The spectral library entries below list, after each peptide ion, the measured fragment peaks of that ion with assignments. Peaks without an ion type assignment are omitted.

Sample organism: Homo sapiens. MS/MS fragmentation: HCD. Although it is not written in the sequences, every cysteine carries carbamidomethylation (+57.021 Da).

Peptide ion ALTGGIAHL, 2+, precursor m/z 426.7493
(110.071, 29) = Imm-H
(131.081, 4) = int(TG-CO)
(157.133, 100) = a2
(159.076, 6) = int(TG)
(181.109, 3) = int(AH-CO)
(185.128, 32) = b2
(187.144, 3) = int(LT-CO)
(209.103, 15) = int(AH)
(215.139, 4) = int(LT)
(216.097, 4) = int(TGG)
(251.149, 9) = y2-H2O
(269.160, 59) = y2
(286.175, 5) = b3
(322.186, 7) = y3-H2O
(325.186, 2) = b4-H2O
(325.683, 7) = y7-H2O++
(329.181, 3) = int(LTGG)
(334.687, 4) = y7++
(340.197, 26) = y3
(352.196, 4) = b8-H2O++
(372.224, 2) = a5
(379.207, 4) = int(GIAH)
(382.226, 10) = y8-H2O++
(400.218, 3) = b5
(417.744, 10) = parent-H2O++
(453.284, 5) = y4
(495.293, 4) = b6-H2O
(510.301, 19) = y5
(566.328, 9) = b7-H2O
(567.324, 43) = y6
(650.359, 8) = y7-H2O
(668.369, 63) = y7
Chance of being right: 99%

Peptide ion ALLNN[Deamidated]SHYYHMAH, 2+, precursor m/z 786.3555
(110.071, 47) = Imm-H
(156.076, 100) = y1
(157.133, 41) = a2
(185.128, 55) = b2
(209.102, 4) = y2-H2O
(227.113, 40) = y2
(228.134, 9) = int(LN)
(298.210, 10) = b3
(343.159, 10) = int(LNN[Deamidated])
(358.154, 17) = y3
(412.253, 3) = b4
(464.189, 8) = int(HYY)
(479.700, 3) = y7++
(495.213, 18) = y4
(523.216, 19) = y8++
(527.279, 4) = b5
(580.731, 12) = y9++
(607.777, 5) = b10++
(629.248, 4) = y10-NH3++
(637.751, 14) = y10++
(658.273, 17) = y5
(694.294, 15) = y11++
(777.351, 14) = parent-H2O++
(821.334, 21) = y6
(886.433, 3) = a8
(914.442, 5) = b8
(958.396, 13) = y7
(1045.423, 26) = y8
(1077.491, 9) = b9
(1078.494, 9) = b9 isotope
(1160.453, 18) = y9
(1161.458, 19) = y9 isotope
(1214.547, 9) = b10
(1257.486, 5) = y10-NH3
(1274.509, 20) = y10
(1327.600, 5) = b11-H2O
(1345.601, 10) = b11
(1416.625, 15) = b12
Chance of being right: 99%

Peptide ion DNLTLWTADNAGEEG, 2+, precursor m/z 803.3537
(187.071, 100) = y2-H2O
(205.081, 36) = y2
(230.077, 45) = b2
(315.165, 10) = a3
(316.113, 16) = y3-H2O
(343.162, 35) = b3
(372.150, 6) = int(ADNA)
(391.146, 13) = y4
(426.199, 65) = b4-H2O
(444.209, 43) = b4
(462.182, 13) = y5
(539.283, 73) = b5-H2O
(557.294, 31) = b5
(558.221, 5) = y6-H2O
(576.226, 12) = y6
(691.254, 13) = y7
(715.380, 13) = a6
(725.362, 18) = b6-H2O
(726.350, 40) = b6-NH3
(743.372, 48) = b6
(762.287, 28) = y8
(826.409, 11) = b7-H2O
(844.423, 17) = b7
(845.333, 18) = y9-H2O
(846.318, 10) = y9-NH3
(863.339, 86) = y9
(915.460, 6) = b8
(1049.417, 56) = y10
(1144.520, 5) = b10
(1162.501, 6) = y11
(1215.561, 20) = b11
(1384.605, 11) = b13-NH3
Chance of being right: 99%

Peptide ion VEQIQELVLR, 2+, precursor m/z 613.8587
(158.094, 2) = y1-NH3
(175.119, 19) = y1
(201.124, 38) = a2
(214.155, 10) = int(QI-CO)
(229.118, 31) = b2
(240.098, 10) = int(EQ-H2O)
(242.150, 7) = int(QI)
(258.109, 16) = int(EQ)
(271.176, 3) = y2-NH3
(288.203, 19) = y2
(353.182, 10) = int(EQI-H2O)
(357.177, 42) = b3
(370.228, 4) = y6-H2O++
(371.191, 7) = int(EQI)
(387.272, 20) = y3
(442.267, 4) = a4
(453.231, 2) = b4-NH3
(470.262, 7) = b4
(490.799, 32) = y8-H2O++
(500.357, 28) = y4
(611.386, 3) = y5-H2O
(629.399, 45) = y5
(727.362, 2) = b6
(739.448, 6) = y6-H2O
(740.433, 15) = y6-NH3
(757.457, 100) = y6
(870.541, 68) = y7
(980.590, 5) = y8-H2O
(981.576, 17) = y8-NH3
(998.600, 54) = y8
(1109.635, 4) = y9-H2O
(1127.643, 8) = y9
Chance of being right: 99%

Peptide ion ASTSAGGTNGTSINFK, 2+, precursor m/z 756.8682
(129.102, 2) = y1-H2O
(130.086, 3) = y1-NH3
(147.113, 11) = y1
(159.075, 4) = b2
(242.113, 25) = b3-H2O
(260.124, 3) = b3
(294.181, 18) = y2
(329.145, 20) = b4-H2O
(347.155, 7) = b4
(390.198, 2) = a5
(400.183, 26) = b5-H2O
(408.224, 33) = y3
(418.193, 15) = b5
(457.203, 5) = b6-H2O
(514.224, 2) = b7-H2O
(521.308, 8) = y4
(583.789, 6) = y12++
(608.340, 14) = y5
(615.270, 6) = b8-H2O
(627.311, 14) = y13++
(633.278, 2) = b8
(668.829, 20) = y14-H2O++
(677.835, 17) = y14++
(709.385, 7) = y6
(721.340, 4) = y15++
(747.331, 2) = b9
(747.862, 35) = parent-H2O++
(766.410, 18) = y7
(880.452, 20) = y8
(905.396, 5) = b11
(981.497, 12) = y9
(1021.496, 3) = y10-NH3
(1038.525, 24) = y10
(1077.529, 7) = y11-H2O
(1087.506, 6) = b13-H2O
(1095.543, 100) = y11
(1166.581, 27) = y12
(1253.610, 12) = y13
(1366.607, 3) = b15
Chance of being right: 99%